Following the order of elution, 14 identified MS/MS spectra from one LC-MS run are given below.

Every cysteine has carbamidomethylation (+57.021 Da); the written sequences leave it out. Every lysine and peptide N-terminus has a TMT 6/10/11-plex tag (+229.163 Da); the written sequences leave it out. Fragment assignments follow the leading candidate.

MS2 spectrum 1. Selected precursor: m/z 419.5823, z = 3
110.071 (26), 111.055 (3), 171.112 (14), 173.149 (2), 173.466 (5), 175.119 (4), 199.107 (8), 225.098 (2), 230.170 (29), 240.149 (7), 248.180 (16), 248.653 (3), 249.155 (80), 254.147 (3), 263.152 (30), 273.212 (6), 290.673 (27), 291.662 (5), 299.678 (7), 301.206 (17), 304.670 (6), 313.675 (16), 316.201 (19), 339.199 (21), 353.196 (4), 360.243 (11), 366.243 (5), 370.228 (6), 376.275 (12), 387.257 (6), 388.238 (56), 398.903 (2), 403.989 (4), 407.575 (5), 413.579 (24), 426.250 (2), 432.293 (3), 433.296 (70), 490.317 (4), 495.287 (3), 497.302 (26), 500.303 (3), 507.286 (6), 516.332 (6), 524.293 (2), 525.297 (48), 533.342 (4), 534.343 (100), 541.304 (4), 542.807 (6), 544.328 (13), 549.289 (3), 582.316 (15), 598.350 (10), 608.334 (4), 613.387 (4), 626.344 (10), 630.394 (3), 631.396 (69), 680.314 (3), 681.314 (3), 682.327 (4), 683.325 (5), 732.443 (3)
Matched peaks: 376.28 (y1 +K) | 433.30 (y2 +G) | 534.34 (y3 +T) | 631.40 (y4 +P) | 316.20 (y4++) | 732.44 (y5 +T) | 301.21 (b1 +A) | 388.24 (b2 +S) | 525.30 (b3 +H) | 263.15 (b3++) | 626.34 (b4 +T) | 313.68 (b4++) | 516.33 (y3-H2O) | 613.39 (y4-H2O) | 426.25 (y6-H2O++) | 370.23 (b2-H2O) | 507.29 (b3-H2O) | 254.15 (b3-H2O++) | 608.33 (b4-H2O) | 304.67 (b4-H2O++) | 353.20 (b5-H2O++) | 273.21 (a1) | 360.24 (a2) | 497.30 (a3) | 598.35 (a4) | 413.58 (precursor-H2O+++) | 171.11 (internal-TP-CO) | 199.11 (internal-TP) | 225.10 (internal-SH) | 110.07 (immonium H) | 230.17 (intact tag)
Proposed peptide: ASHTPTGK, probability 99%

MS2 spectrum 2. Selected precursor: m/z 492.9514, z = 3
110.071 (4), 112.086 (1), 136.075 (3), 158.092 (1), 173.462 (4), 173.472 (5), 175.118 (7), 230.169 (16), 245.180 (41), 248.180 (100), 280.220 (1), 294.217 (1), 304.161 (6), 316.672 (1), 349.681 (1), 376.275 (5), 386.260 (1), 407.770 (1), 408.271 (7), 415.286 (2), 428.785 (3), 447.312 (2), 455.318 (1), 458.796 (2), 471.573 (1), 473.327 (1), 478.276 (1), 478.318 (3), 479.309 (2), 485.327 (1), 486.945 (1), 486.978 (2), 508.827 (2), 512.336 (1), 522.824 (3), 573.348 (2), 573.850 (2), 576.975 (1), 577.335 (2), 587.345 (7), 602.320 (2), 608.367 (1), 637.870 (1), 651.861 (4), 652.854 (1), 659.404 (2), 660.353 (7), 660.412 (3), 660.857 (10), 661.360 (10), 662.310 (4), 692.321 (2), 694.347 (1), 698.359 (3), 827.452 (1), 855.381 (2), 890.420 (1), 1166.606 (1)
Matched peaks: 175.12 (y1 +R) | 304.16 (y2 +E) | 662.31 (y5 +TQE) | 890.42 (y7 +LD) | 294.22 (b1++ +K) | 408.27 (b3++ +LD) | 458.80 (b4++ +T) | 522.82 (b5++ +Q) | 587.35 (b6++ +E) | 651.86 (b7++ +E) | 158.09 (y1-NH3) | 486.95 (precursor-H2O+++) | 112.09 (immonium R-NH3) | 230.17 (intact tag)
Proposed peptide: KLDTQEER, probability 90%

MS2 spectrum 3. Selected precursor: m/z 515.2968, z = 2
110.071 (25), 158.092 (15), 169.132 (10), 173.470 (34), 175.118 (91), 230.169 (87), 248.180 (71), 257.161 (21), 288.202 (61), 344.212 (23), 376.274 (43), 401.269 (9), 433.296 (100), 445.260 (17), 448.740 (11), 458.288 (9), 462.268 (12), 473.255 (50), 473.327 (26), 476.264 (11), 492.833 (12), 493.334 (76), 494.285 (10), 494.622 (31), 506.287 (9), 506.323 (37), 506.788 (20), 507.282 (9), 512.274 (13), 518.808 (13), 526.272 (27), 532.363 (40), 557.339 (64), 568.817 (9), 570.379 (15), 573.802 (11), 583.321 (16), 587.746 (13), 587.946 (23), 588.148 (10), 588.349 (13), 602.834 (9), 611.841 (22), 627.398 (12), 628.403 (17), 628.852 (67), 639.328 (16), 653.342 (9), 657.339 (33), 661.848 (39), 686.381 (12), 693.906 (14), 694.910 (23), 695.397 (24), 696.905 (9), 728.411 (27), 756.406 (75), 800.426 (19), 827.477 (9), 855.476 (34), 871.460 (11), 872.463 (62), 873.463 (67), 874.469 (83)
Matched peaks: 175.12 (y1 +R) | 557.34 (y5) | 686.38 (y6 +E) | 344.21 (b1 +N) | 473.26 (b2 +E) | 657.34 (b4 +PS) | 756.41 (b5 +V) | 855.48 (b6 +V) | 158.09 (y1-NH3) | 257.16 (y2-NH3) | 639.33 (b4-H2O) | 445.26 (a2) | 728.41 (a5) | 827.48 (a6) | 506.29 (precursor-H2O++) | 506.79 (precursor-NH3++) | 230.17 (intact tag)
Proposed peptide: NEPSVVR, probability 95%

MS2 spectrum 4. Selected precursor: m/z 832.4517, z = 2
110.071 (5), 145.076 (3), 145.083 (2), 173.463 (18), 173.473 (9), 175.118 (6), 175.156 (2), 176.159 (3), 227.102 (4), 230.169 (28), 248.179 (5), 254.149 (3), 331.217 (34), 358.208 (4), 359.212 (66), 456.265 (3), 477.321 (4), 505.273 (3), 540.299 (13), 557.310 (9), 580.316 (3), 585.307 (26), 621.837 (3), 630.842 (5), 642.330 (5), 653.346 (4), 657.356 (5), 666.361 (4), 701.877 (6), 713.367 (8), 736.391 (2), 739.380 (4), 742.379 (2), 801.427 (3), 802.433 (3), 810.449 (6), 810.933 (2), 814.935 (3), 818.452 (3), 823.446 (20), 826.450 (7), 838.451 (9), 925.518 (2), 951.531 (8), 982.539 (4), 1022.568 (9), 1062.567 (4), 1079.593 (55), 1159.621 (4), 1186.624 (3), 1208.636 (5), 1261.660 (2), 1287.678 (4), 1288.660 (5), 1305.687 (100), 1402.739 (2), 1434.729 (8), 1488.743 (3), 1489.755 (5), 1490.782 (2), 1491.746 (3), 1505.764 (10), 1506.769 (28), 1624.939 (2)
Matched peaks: 175.12 (y1 +R) | 505.27 (y5) | 642.33 (y6 +H) | 713.37 (y7 +A) | 826.45 (y8 +I) | 925.52 (y9 +V) | 982.54 (y10 +G) | 1079.59 (y11 +P) | 540.30 (y11++) | 1208.64 (y12 +E) | 1305.69 (y13 +P) | 653.35 (y13++) | 359.21 (b1 +E) | 456.27 (b2 +P) | 585.31 (b3 +E) | 739.38 (b5 +PG) | 838.45 (b6 +V) | 951.53 (b7 +I) | 1022.57 (b8 +A) | 1159.62 (b9 +H) | 580.32 (b9++) | 630.84 (b10++ +T) | 666.36 (b11++ +A) | 1402.74 (b12 +A) | 701.88 (b12++) | 1062.57 (y11-NH3) | 1287.68 (y13-H2O) | 1288.66 (y13-NH3) | 621.84 (b10-H2O++) | 657.36 (b11-H2O++) | 736.39 (b13-H2O++) | 331.22 (a1) | 557.31 (a3) | 810.45 (a6) | 823.45 (precursor-H2O++) | 227.10 (internal-PE) | 254.15 (internal-PGV) | 110.07 (immonium H) | 230.17 (intact tag)
Proposed peptide: EPEPGVIAHTAASR, probability 99%

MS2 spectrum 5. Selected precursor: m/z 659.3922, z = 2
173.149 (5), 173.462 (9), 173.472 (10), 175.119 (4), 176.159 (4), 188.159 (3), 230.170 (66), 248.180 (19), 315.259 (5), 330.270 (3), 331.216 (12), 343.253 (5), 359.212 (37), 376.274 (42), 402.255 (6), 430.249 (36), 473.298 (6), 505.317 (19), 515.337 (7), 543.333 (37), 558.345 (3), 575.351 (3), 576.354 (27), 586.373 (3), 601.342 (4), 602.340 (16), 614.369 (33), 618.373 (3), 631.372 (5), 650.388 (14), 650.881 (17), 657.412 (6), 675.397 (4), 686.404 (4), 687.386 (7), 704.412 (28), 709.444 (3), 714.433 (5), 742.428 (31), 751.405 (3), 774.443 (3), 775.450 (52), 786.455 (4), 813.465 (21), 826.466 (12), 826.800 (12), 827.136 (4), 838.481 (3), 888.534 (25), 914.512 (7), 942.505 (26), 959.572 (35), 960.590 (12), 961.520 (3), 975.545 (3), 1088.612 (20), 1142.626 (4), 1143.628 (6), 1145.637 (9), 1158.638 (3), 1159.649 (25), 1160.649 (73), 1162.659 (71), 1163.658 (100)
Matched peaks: 376.27 (y1 +K) | 505.32 (y2 +E) | 576.35 (y3 +A) | 704.41 (y4 +Q) | 775.45 (y5 +A) | 888.53 (y6 +L) | 959.57 (y7 +A) | 359.21 (b1 +E) | 430.25 (b2 +A) | 543.33 (b3 +L) | 614.37 (b4 +A) | 742.43 (b5 +Q) | 813.47 (b6 +A) | 942.51 (b7 +E) | 558.35 (y3-H2O) | 686.40 (y4-H2O) | 687.39 (y4-NH3) | 331.22 (a1) | 402.26 (a2) | 515.34 (a3) | 586.37 (a4) | 714.43 (a5) | 914.51 (a7) | 650.39 (precursor-H2O++) | 650.88 (precursor-NH3++) | 230.17 (intact tag)
Proposed peptide: EALAQAEK, probability 99%

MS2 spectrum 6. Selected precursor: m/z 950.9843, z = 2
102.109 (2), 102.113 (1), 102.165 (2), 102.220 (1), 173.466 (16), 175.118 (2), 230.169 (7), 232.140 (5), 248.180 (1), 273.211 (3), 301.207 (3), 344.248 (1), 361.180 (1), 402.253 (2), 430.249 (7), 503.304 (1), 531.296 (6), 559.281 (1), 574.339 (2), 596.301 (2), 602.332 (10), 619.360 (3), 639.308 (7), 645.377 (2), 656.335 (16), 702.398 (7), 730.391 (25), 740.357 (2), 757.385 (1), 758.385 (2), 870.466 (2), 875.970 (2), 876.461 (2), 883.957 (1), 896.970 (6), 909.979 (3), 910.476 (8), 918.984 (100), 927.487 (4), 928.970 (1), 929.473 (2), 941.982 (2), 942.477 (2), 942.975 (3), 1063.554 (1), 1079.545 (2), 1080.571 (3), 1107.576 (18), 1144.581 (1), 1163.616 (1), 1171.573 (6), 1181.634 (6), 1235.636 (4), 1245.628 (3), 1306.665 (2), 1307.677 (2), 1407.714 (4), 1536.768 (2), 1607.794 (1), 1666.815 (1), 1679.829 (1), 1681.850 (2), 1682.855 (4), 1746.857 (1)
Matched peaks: 175.12 (y1 +R) | 232.14 (y2 +G) | 361.18 (y3 +E) | 559.28 (y5 +PT) | 656.34 (y6 +P) | 757.39 (y7 +T) | 870.47 (y8 +L) | 927.49 (y9 +G) | 1171.57 (y11 +PM[Oxidation]) | 301.21 (b1 +A) | 430.25 (b2 +E) | 531.30 (b3 +T) | 602.33 (b4 +A) | 730.39 (b5 +Q) | 1144.58 (b9) | 1245.63 (b10 +T) | 639.31 (y6-NH3) | 740.36 (y7-NH3) | 1107.58 (y11-CH4SO) | 1235.64 (y12-CH4SO) | 1306.67 (y13-CH4SO) | 1407.71 (y14-CH4SO) | 1536.77 (y15-CH4SO) | 910.48 (b7-CH4SO) | 1181.63 (b10-CH4SO) | 273.21 (a1) | 402.25 (a2) | 503.30 (a3) | 574.34 (a4) | 702.40 (a5) | 918.98 (precursor-CH4SO++) | 941.98 (precursor-H2O++) | 942.48 (precursor-NH3++) | 230.17 (intact tag) | 942.98 (precursor-NH3++ 13C) | 1307.68 (y13-CH4SO 13C)
Proposed peptide: AETAQPM[Oxidation]GLTPPTEGR, probability 99%

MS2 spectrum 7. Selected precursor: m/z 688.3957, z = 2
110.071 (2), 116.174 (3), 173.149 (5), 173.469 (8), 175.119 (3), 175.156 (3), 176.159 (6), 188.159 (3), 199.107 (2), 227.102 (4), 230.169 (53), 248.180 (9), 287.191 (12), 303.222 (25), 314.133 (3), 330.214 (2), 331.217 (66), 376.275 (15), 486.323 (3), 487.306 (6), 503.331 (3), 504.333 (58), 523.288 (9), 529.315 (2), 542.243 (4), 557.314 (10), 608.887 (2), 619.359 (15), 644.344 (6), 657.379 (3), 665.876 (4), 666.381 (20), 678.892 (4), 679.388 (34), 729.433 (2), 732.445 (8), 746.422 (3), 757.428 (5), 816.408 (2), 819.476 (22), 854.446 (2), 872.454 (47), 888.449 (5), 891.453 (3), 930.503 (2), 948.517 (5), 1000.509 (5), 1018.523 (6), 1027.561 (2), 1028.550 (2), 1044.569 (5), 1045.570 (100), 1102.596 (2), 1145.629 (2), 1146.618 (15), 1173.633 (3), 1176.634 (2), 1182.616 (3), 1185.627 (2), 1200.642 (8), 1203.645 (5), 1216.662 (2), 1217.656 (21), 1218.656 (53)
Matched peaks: 376.28 (y1 +K) | 504.33 (y2 +Q) | 619.36 (y3 +D) | 732.45 (y4 +L) | 819.48 (y5 +S) | 948.52 (y6 +E) | 1045.57 (y7 +P) | 523.29 (y7++) | 331.22 (b1 +T) | 557.31 (b3 +PE) | 644.34 (b4 +S) | 757.43 (b5 +L) | 872.45 (b6 +D) | 1000.51 (b7 +Q) | 486.32 (y2-H2O) | 487.31 (y2-NH3) | 930.50 (y6-H2O) | 1027.56 (y7-H2O) | 1028.55 (y7-NH3) | 854.45 (b6-H2O) | 303.22 (a1) | 529.32 (a3) | 729.43 (a5) | 679.39 (precursor-H2O++) | 199.11 (internal-PE-CO) | 227.10 (internal-PE) | 314.13 (internal-PES) | 542.24 (internal-PESLD) | 230.17 (intact tag)
Proposed peptide: TPESLDQK, probability 99%

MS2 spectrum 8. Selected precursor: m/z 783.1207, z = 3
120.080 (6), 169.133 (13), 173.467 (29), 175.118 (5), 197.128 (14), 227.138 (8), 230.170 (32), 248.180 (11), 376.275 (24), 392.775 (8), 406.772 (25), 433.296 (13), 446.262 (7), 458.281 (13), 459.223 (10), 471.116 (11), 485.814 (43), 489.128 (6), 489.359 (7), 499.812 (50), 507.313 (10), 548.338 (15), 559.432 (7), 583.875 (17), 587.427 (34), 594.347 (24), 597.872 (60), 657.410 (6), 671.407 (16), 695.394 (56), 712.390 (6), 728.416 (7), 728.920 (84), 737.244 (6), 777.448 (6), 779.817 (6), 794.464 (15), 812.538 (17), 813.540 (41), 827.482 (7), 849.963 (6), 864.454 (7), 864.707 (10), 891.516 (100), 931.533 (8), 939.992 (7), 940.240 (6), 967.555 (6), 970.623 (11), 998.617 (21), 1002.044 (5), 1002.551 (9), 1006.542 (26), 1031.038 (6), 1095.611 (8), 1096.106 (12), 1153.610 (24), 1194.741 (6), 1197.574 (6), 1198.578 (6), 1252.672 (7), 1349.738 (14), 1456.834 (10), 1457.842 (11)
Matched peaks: 376.28 (y1 +K) | 507.31 (y2 +M) | 594.35 (y3 +S) | 695.39 (y4 +T) | 794.46 (y5 +V) | 891.52 (y6 +P) | 446.26 (y6++) | 1006.54 (y7 +D) | 1153.61 (y8 +F) | 1252.67 (y9 +V) | 1349.74 (y10 +P) | 587.43 (b1 +K) | 812.54 (b3 +PQ) | 406.77 (b3++) | 998.62 (b4 +W) | 499.81 (b4++) | 548.34 (b5++ +P) | 1194.74 (b6 +V) | 597.87 (b6++) | 671.41 (b7++ +F) | 1456.83 (b8 +D) | 728.92 (b8++) | 777.45 (b9++ +P) | 559.43 (a1) | 970.62 (a4) | 169.13 (internal-PV-CO) | 197.13 (internal-PV) | 459.22 (internal-PVFD) | 120.08 (immonium F) | 230.17 (intact tag) | 1457.84 (b8 13C)
Proposed peptide: KPQWPVFDPVTSMK, probability 99%

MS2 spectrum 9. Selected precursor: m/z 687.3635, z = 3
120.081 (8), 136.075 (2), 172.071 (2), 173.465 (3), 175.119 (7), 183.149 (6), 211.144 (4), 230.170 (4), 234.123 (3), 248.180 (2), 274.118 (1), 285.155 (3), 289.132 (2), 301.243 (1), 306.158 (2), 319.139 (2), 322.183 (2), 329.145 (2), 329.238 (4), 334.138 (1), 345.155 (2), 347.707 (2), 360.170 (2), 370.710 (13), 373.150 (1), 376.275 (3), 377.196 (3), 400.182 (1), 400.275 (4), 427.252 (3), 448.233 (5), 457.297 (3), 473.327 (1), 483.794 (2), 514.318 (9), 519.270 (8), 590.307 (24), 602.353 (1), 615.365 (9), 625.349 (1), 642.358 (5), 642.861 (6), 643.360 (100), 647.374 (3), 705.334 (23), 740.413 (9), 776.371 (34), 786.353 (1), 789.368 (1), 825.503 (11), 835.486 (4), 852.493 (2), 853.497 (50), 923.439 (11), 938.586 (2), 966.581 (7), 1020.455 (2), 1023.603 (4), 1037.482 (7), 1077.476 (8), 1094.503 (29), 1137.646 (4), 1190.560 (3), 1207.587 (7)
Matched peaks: 175.12 (y1 +R) | 306.16 (y2 +M) | 377.20 (y3 +A) | 448.23 (y4 +A) | 519.27 (y5 +A) | 590.31 (y6 +A) | 705.33 (y7 +D) | 776.37 (y8 +A) | 923.44 (y9 +F) | 1037.48 (y10 +N) | 1094.50 (y11 +G) | 1207.59 (y12 +L) | 329.24 (b1 +V) | 400.28 (b2 +A) | 457.30 (b3 +G) | 514.32 (b4 +G) | 643.36 (b5 +E) | 740.41 (b6 +P) | 853.50 (b7 +L) | 966.58 (b8 +L) | 1023.60 (b9 +G) | 1137.65 (b10 +N) | 289.13 (y2-NH3) | 360.17 (y3-NH3) | 1020.46 (y10-NH3) | 1077.48 (y11-NH3) | 1190.56 (y12-NH3) | 625.35 (b5-H2O) | 835.49 (b7-H2O) | 301.24 (a1) | 615.37 (a5) | 825.50 (a7) | 938.59 (a8) | 172.07 (internal-GN) | 183.15 (internal-PL-CO) | 211.14 (internal-PL) | 285.16 (internal-LGN) | 319.14 (internal-GNF) | 329.15 (internal-ADAA) | 334.14 (internal-FAD) | 642.36 (internal-PLLGNF) | 120.08 (immonium F) | 230.17 (intact tag)
Proposed peptide: VAGGEPLLGNFADAAAAMR, probability 99%

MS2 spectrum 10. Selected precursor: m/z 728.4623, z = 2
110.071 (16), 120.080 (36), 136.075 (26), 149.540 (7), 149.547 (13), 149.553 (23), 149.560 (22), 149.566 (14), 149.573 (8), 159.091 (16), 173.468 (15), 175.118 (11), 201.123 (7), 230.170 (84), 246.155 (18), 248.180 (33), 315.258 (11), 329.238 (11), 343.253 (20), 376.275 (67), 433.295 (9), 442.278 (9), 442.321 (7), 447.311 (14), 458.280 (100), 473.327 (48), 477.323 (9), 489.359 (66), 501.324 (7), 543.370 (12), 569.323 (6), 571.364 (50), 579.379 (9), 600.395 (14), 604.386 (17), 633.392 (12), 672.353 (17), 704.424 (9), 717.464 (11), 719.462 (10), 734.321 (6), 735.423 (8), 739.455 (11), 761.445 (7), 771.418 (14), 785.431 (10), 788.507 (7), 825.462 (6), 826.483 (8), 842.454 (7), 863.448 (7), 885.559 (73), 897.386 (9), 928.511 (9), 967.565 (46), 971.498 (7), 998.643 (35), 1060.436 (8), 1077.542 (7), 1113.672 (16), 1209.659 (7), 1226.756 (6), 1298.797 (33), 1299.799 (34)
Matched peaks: 376.28 (y1 +K) | 489.36 (y2 +L) | 604.39 (y3 +D) | 717.46 (y4 +L) | 788.51 (y5 +A) | 885.56 (y6 +P) | 998.64 (y7 +L) | 1113.67 (y8 +D) | 343.25 (b1 +L) | 458.28 (b2 +D) | 571.36 (b3 +L) | 739.46 (b5 +PA) | 967.57 (b7 +LD) | 315.26 (a1) | 543.37 (a3) | 719.46 (precursor-H2O++) | 230.17 (intact tag)
Proposed peptide: LDLPALDLK, probability 99%
Probable co-eluting peptide: AGDQAVAETFGSLAWAK, 3+, precursor 727.39. Ions: 447.31 (y2) | 633.39 (y3) | 672.35 (b5) | 704.42 (y4) | 771.42 (b6) | 842.45 (b7) | 971.50 (b8)

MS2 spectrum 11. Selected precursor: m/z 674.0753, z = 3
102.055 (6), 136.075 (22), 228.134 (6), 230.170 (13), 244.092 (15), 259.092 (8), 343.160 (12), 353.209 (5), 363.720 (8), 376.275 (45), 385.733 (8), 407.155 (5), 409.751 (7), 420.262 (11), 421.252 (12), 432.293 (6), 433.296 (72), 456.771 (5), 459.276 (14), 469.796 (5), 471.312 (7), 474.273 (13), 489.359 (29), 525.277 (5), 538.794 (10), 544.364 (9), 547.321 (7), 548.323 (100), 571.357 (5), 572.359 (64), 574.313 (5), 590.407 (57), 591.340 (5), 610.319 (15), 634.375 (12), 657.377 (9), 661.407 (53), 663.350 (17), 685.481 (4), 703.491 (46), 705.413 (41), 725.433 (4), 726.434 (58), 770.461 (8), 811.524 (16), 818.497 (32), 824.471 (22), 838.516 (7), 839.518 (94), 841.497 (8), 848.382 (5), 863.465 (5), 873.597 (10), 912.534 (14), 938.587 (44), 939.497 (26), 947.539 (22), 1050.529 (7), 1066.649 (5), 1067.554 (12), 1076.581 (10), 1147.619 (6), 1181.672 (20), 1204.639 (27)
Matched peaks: 376.28 (y1 +K) | 489.36 (y2 +L) | 590.41 (y3 +T) | 703.49 (y4 +I) | 873.60 (y6 +GI) | 471.31 (b2 +QI) | 634.38 (b3 +Y) | 705.41 (b4 +A) | 818.50 (b5 +L) | 947.54 (b6 +E) | 1076.58 (b7 +E) | 1147.62 (b8 +A) | 1204.64 (b9 +G) | 685.48 (y4-H2O) | 102.06 (immonium E) | 136.08 (immonium Y) | 230.17 (intact tag)
Proposed peptide: QIYALEEAGIITLK, probability 99%

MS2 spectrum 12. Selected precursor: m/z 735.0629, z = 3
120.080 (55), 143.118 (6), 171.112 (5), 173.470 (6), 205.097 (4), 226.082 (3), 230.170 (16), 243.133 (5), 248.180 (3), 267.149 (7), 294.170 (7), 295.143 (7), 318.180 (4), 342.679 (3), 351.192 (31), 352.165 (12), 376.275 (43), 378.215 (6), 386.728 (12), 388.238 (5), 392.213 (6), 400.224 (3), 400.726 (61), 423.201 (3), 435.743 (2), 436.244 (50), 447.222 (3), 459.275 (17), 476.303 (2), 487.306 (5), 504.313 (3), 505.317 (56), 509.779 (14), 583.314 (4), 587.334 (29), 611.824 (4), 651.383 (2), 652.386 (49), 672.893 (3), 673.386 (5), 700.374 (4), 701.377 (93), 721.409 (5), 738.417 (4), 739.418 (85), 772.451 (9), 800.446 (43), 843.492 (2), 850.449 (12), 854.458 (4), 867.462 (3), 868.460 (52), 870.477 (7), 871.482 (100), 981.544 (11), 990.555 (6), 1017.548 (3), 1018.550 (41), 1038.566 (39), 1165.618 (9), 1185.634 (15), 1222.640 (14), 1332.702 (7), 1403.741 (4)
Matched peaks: 376.28 (y1 +K) | 505.32 (y2 +E) | 652.39 (y3 +F) | 739.42 (y4 +S) | 868.46 (y5 +E) | 981.54 (y6 +L) | 1038.57 (y7 +G) | 1185.63 (y8 +F) | 1332.70 (y9 +F) | 1403.74 (y10 +A) | 388.24 (b2 +SA) | 459.28 (b3 +A) | 587.33 (b4 +Q) | 701.38 (b5 +N) | 800.45 (b6 +V) | 871.48 (b7 +A) | 1018.55 (b8 +F) | 1165.62 (b9 +F) | 1222.64 (b10 +G) | 487.31 (y2-H2O) | 318.18 (y3-NH3++) | 721.41 (y4-H2O) | 850.45 (y5-H2O) | 854.46 (b7-NH3) | 673.39 (a5) | 772.45 (a6) | 843.49 (a7) | 990.56 (a8) | 143.12 (internal-VA-CO) | 171.11 (internal-VA) | 205.10 (internal-FG) | 243.13 (internal-LE) | 267.15 (internal-FF-CO) | 295.14 (internal-FF) | 352.17 (internal-FFG) | 423.20 (internal-AFFG) | 447.22 (internal-FGLE) | 120.08 (immonium F) | 230.17 (intact tag)
Proposed peptide: SAAQNVAFFGLESFEK, probability 99%

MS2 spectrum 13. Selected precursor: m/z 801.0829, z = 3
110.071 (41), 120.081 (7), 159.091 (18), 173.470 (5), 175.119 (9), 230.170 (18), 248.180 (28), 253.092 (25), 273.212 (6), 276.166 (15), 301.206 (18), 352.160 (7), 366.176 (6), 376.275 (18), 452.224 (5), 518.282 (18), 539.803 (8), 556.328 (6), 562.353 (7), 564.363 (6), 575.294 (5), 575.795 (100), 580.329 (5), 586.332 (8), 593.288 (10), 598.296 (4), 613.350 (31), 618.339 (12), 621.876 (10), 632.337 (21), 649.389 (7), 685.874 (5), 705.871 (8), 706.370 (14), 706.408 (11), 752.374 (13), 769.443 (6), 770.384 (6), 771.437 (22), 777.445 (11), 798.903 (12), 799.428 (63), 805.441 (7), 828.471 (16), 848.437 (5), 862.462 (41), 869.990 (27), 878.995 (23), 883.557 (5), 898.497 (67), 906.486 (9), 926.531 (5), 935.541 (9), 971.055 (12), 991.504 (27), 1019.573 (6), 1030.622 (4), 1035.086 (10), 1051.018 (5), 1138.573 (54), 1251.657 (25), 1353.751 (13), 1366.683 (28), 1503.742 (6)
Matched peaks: 175.12 (y1 +R) | 276.17 (y2 +T) | 593.29 (y5 +TSE) | 706.37 (y6 +L) | 805.44 (y7 +V) | 862.46 (y8 +G) | 991.50 (y9 +E) | 1138.57 (y10 +F) | 1251.66 (y11 +I) | 1366.68 (y12 +D) | 1503.74 (y13 +H) | 752.37 (y13++) | 1051.02 (y19++) | 301.21 (b1 +A) | 556.33 (b4 +PGT) | 613.35 (b5 +G) | 799.43 (b6 +W) | 898.50 (b7 +V) | 518.28 (b8++ +H) | 575.80 (b9++ +D) | 632.34 (b10++ +I) | 705.87 (b11++ +F) | 798.90 (b13++ +EG) | 848.44 (b14++ +V) | 273.21 (a1) | 771.44 (a6) | 253.09 (internal-HD) | 352.16 (internal-VHD) | 366.18 (internal-HDI) | 598.30 (internal-PGTGWV) | 110.07 (immonium H) | 120.08 (immonium F) | 159.09 (immonium W) | 230.17 (intact tag)
Proposed peptide: APGTGWVHDIFEGVLTSETR, probability 99%

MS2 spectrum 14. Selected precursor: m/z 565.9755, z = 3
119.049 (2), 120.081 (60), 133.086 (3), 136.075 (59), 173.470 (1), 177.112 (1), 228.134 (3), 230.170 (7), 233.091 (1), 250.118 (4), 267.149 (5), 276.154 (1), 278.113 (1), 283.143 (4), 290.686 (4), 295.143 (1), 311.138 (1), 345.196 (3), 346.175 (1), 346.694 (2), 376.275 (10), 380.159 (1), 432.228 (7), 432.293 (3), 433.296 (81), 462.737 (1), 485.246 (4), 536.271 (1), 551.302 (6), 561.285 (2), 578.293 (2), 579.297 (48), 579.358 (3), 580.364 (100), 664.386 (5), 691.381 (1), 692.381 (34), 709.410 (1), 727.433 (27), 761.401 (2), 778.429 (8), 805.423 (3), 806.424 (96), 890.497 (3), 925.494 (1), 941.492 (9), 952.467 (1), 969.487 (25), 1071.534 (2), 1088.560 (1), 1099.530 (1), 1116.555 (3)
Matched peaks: 376.28 (y1 +K) | 433.30 (y2 +G) | 580.36 (y3 +F) | 290.69 (y3++) | 727.43 (y4 +F) | 890.50 (y5 +Y) | 345.20 (b1 +D) | 432.23 (b2 +S) | 579.30 (b3 +F) | 692.38 (b4 +L) | 806.42 (b5 +N) | 969.49 (b6 +Y) | 1116.56 (b7 +F) | 561.29 (b3-H2O) | 952.47 (b6-NH3) | 1099.53 (b7-NH3) | 551.30 (a3) | 664.39 (a4) | 778.43 (a5) | 941.49 (a6) | 1088.56 (a7) | 228.13 (internal-LN) | 250.12 (internal-NY-CO) | 267.15 (internal-FF-CO) | 278.11 (internal-NY) | 283.14 (internal-YF-CO) | 295.14 (internal-FF) | 311.14 (internal-YF) | 120.08 (immonium F) | 136.08 (immonium Y) | 230.17 (intact tag)
Proposed peptide: DSFLNYFFGK, probability 99%

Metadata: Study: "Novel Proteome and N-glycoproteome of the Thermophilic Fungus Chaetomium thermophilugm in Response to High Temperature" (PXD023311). The sample is from Thermochaetoides thermophila. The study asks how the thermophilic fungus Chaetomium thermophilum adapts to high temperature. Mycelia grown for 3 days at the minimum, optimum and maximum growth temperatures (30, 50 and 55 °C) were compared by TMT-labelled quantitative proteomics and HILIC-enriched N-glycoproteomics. Recorded for this sample: strain: CGMCC 3.17990; material: mycelium; medium: CCM medium; time: 3 days growth; temperature: 30, 50 and 55 °C mixed in one TMT set; fraction: 9. The protein sample was treated with trypsin for digestion. Peptides were fragmented with HCD and the spectra were recorded on Q Exactive Plus.